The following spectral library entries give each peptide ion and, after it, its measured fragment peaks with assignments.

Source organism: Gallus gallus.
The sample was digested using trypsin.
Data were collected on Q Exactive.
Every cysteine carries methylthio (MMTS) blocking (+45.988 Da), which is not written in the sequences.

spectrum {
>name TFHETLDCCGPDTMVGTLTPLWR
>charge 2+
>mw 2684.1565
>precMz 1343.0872
| mass | int | annotation |
| ----- | ----- | ----- |
| 110.072 | 713 | H immonium |
| 112.707 | 37 |  |
| 120.081 | 54 | F immonium |
| 129.102 | 38 |  |
| 136.502 | 42 |  |
| 138.061 | 102 |  |
| 158.093 | 42 | y1-17 |
| 171.169 | 37 |  |
| 175.119 | 358 | y1 |
| 209.627 | 43 |  |
| 221.130 | 55 | a2 |
| 239.114 | 73 | int HE-28 |
| 249.098 | 40 | int HE-18 |
| 267.110 | 355 | int HE |
| 285.135 | 52 | int FH |
| 324.146 | 74 |  |
| 350.147 | 83 |  |
| 361.198 | 88 | y2 |
| 368.163 | 127 |  |
| 386.182 | 1000 | b3 |
| 442.171 | 90 |  |
| 447.792 | 56 |  |
| 465.468 | 50 |  |
| 487.230 | 106 | a4 |
| 515.225 | 635 | b4 |
| 543.226 | 61 |  |
| 554.308 | 96 | y4-17 |
| 571.331 | 695 | y4 |
| 596.267 | 185 |  |
| 598.261 | 318 | b5-18 |
| 616.273 | 519 | b5 |
| 672.383 | 309 | y5 |
| 711.341 | 304 | b6-18 |
| 729.356 | 239 | b6 |
| 785.472 | 92 | y6 |
| 844.380 | 393 | b7 |
| 943.536 | 637 | y8 |
| 993.375 | 156 | b8 |
| 1042.592 | 191 | y9 |
| 1199.389 | 136 | b10 |
| 1210.006 | 132 | y21-18^2 |
| 1219.022 | 650 | y21^2 |
| 1274.691 | 488 | y11 |
| 1334.072 | 462 | precursor-18^2 |
| 1486.763 | 532 | y13 |
| 1494.783 | 149 |  |
| 1543.781 | 553 | y14 |
| 1692.766 | 339 | y15 |
| 1841.760 | 516 | y16 |
| 1956.781 | 464 | y17 |
| 2069.844 | 343 |  |
| 2169.883 | 242 |  |
}
Confidence: confident

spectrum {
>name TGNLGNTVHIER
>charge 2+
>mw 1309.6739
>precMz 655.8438
| mass | int | annotation |
| ----- | ----- | ----- |
| 110.071 | 148 | H immonium |
| 120.081 | 273 |  |
| 129.101 | 218 |  |
| 131.081 | 49 | a2 |
| 136.076 | 84 |  |
| 147.113 | 276 |  |
| 159.077 | 200 | b2 |
| 172.072 | 49 |  |
| 175.119 | 245 | y1 |
| 183.101 | 41 |  |
| 200.130 | 130 |  |
| 209.105 | 153 |  |
| 216.101 | 62 |  |
| 219.123 | 125 |  |
| 226.121 | 110 |  |
| 228.139 | 79 |  |
| 234.142 | 135 |  |
| 246.172 | 287 |  |
| 247.072 | 151 |  |
| 249.126 | 70 |  |
| 251.150 | 43 |  |
| 264.048 | 1000 |  |
| 273.119 | 529 | b3 |
| 277.124 | 90 |  |
| 285.142 | 55 |  |
| 294.180 | 228 |  |
| 304.161 | 129 | y2 |
| 322.187 | 63 |  |
| 339.201 | 42 |  |
| 341.189 | 53 |  |
| 346.177 | 163 |  |
| 358.208 | 70 | a4 |
| 364.189 | 42 |  |
| 366.093 | 61 |  |
| 381.212 | 83 |  |
| 386.204 | 63 | b4 |
| 393.243 | 255 |  |
| 398.162 | 43 |  |
| 411.116 | 854 |  |
| 417.242 | 159 | y3 |
| 424.232 | 48 |  |
| 463.246 | 75 | y8^2 |
| 465.164 | 67 |  |
| 485.308 | 260 |  |
| 510.197 | 85 |  |
| 519.787 | 70 | y9^2 |
| 524.776 | 39 |  |
| 537.274 | 45 | y4-17 |
| 554.305 | 347 | y4 |
| 576.802 | 53 |  |
| 610.799 | 43 |  |
| 639.316 | 100 |  |
| 647.329 | 82 | precursor-17^2 |
| 653.372 | 196 | y5 |
| 754.421 | 193 | y6 |
| 868.464 | 240 | y7 |
| 908.461 | 132 | y8-17 |
| 916.463 | 44 |  |
| 925.486 | 938 | y8 |
| 935.445 | 53 |  |
| 987.516 | 111 |  |
| 1038.569 | 187 | y9 |
| 1100.606 | 102 |  |
| 1152.581 | 44 |  |
}
Confidence: confident